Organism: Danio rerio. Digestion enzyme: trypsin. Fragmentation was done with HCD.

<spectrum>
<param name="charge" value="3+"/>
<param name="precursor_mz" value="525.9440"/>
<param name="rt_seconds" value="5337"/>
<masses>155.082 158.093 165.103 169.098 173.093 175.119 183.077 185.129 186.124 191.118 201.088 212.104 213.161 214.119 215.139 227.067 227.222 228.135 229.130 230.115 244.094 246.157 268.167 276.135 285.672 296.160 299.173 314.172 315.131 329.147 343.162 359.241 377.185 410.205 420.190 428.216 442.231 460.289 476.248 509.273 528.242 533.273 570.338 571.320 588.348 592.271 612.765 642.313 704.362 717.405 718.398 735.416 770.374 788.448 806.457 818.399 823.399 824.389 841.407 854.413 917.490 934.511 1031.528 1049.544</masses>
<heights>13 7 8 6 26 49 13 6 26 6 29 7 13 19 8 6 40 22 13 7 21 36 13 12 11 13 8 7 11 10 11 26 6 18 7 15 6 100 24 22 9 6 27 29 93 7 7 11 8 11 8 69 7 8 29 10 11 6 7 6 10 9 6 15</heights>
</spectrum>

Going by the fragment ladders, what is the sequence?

Precursor (3+) at m/z 525.9440: neutral mass 1574.810 Da.

y series read C-terminus first; origin at water plus a proton (19.018):
y1 175.119: +156.101 = R
y2 246.157: +71.038 = A
y3 359.241: +113.084 = L/I
y4 460.289: +101.048 = T
y5 588.348: +128.059 = Q
y6 735.416: +147.068 = F
y7 806.457: +71.041 = A
y8 934.511: +128.054 = Q
y9 1049.544: +115.033 = D
Gap from the last y ion to MH+: 526.27 = a gap, not read here

Start at 1.007 (a proton) and follow the b series from the N-terminus:
b2 201.088: +200.081 = perhaps A + E, or C + P (order unknown)
b3 314.172: +113.084 = L/I
b4 428.216: +114.044 = N
b6 642.313: +214.097 = perhaps D + V (order unknown)
b7 770.374: +128.061 = Q
b8 841.407: +71.033 = A

Given the precursor mass, the b ion at 428.216 and the y ion at 1049.544 break bonds that are 99.06 apart: V

These steps get as far as (200.081 Da)LNVDQAFQTLAR, leaving the gaps open. Each L may be isoleucine.

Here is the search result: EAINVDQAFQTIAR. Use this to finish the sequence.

200.081 Da is EA, whose residues add up to 200.080.
Its calculated mass is 1574.805 Da, and the precursor gives 1574.810.

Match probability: 99%
Matched peaks:
y4+	460.289
y5+	588.348
y6+	735.416
y1+	175.119
y2+	246.157
b2+	201.088
y5-NH3+	571.320
y7+	806.457
y5-H2O+	570.338
NV-CO internal	186.124
a2+	173.093
y3+	359.241
b5-H2O+	509.273
IN internal	228.135
DQ internal	244.094
NV internal	214.119
b4-H2O+	410.205
b4+	428.216
y9+	1049.544
b2-H2O+	183.077
b3-H2O+	296.160
y2-NH3+	229.130
FQ internal	276.135
b8-H2O+	823.399
DQA internal	315.131
y6-H2O+	717.405
y5-H2O++	285.672
VDQ internal	343.162
b6+	642.313
y8-NH3+	917.490
NVD internal	329.147
y8+	934.511
AIN internal	299.173
TI internal	215.139
y7-H2O+	788.448
b3+	314.172
b8+	841.407
b7+	770.374
QT-H2O internal	212.104
QT internal	230.115
y1-NH3+	158.093
INVD internal	442.231
FQT internal	377.185
y9-H2O+	1031.528
AI internal	185.129